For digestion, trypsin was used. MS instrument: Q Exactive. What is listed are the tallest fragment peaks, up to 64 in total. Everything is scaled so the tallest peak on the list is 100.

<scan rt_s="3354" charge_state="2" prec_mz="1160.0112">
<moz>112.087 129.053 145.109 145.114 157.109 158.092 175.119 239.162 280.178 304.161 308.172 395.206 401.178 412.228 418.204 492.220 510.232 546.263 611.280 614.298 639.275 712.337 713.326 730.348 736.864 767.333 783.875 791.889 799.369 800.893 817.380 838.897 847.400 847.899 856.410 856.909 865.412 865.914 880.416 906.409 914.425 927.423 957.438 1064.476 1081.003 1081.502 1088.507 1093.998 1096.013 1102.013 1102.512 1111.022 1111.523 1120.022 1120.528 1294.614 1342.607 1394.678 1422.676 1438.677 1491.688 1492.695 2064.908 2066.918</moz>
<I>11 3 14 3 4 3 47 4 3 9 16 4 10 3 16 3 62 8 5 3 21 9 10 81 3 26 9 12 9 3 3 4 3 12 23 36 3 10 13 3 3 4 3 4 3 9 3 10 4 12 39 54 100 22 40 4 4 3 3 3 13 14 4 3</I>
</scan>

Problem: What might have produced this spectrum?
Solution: [iTRAQ4plex]-YSDEQLNSGRQS[Phospho]PSQNER - 99%

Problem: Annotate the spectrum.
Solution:
R-NH3 immonium 112.087
intact tag 145.109
y1-H2O 157.109
y1-NH3 158.092
y1 175.119
a1 280.178
y2 304.161
b1 308.172
b2 395.206
y3-NH3 401.178
y3 418.204
b3-H2O 492.220
b3 510.232
y4 546.263
a4 611.280
y11-H3PO4(2+) 614.298
b4 639.275
y6-H2O 712.337
y6-NH3 713.326
y6 730.348
b5 767.333
y14-H3PO4(2+) 791.889
y7-H3PO4 799.369
y15-H3PO4(2+) 856.410
y15-H3PO4(2+) iso1 856.909
b6 880.416
y8-H3PO4 927.423
y17-H3PO4(2+) 957.438
parent-H3PO4(2+) 1111.022
parent-H3PO4(2+) iso1 1111.523
b10 1294.614
a11 1394.678
b11 1422.676
b12-H3PO4 1491.688
b12-H3PO4 iso1 1492.695